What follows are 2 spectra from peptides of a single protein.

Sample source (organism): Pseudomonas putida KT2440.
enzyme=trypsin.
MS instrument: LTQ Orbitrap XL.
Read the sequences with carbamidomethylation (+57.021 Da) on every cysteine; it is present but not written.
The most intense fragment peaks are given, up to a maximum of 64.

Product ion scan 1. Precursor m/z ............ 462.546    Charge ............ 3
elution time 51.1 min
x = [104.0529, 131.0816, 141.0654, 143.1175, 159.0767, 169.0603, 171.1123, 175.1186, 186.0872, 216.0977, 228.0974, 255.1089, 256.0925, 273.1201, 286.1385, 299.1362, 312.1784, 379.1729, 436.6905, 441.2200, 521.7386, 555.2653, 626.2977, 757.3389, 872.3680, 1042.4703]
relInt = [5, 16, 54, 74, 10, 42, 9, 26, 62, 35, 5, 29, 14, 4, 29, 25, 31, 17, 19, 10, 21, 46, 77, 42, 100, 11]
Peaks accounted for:
- y1, 175.12
- y2, 312.18
- y3, 441.22
- y4, 555.27
- y5, 626.30
- y6, 757.34
- y6++, 379.17
- y7, 872.37
- y7++, 436.69
- y9, 1042.47
- y9++, 521.74
- b2, 186.09
- b3, 273.12
- b2-NH3, 169.06
- b3-H2O, 255.11
- b3-NH3, 256.09
- internal SA-CO, 131.08
- internal SA-H2O, 141.07
- internal GI-CO, 143.12
- internal SA, 159.08
- internal GI, 171.11
- internal SAG, 216.10
- internal GID, 286.14
- Imm-M, 104.05
Best match: ANSAGIDMANEHR - almost certain

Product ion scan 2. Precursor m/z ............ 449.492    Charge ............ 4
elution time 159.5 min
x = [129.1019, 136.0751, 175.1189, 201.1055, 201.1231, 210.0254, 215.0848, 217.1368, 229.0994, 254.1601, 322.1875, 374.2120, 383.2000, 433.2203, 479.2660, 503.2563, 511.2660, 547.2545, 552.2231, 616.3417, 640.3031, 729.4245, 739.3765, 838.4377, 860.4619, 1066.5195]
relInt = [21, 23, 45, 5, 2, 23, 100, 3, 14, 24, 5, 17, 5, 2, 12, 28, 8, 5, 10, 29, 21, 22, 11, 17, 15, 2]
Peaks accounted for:
- y1, 175.12
- y3, 374.21
- y4, 503.26
- y5, 616.34
- y6, 729.42
- y7, 860.46
- y8++, 479.27
- b2, 254.16
- b3, 383.20
- b4, 511.27
- b5, 640.30
- b6, 739.38
- b7, 838.44
- b9, 1066.52
- internal PM-CO, 201.11
- internal PM, 229.10
Best match: RPEQEVVPMLLEQAR - almost certain

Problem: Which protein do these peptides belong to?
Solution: Bifunctional protein PutA (putA, Q88D80).

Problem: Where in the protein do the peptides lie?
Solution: RPEQEVVPMLLEQAR (99-113), ANSAGIDMANEHR (615-627).

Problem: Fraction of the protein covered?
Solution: 28 of 1317 residues covered (2%).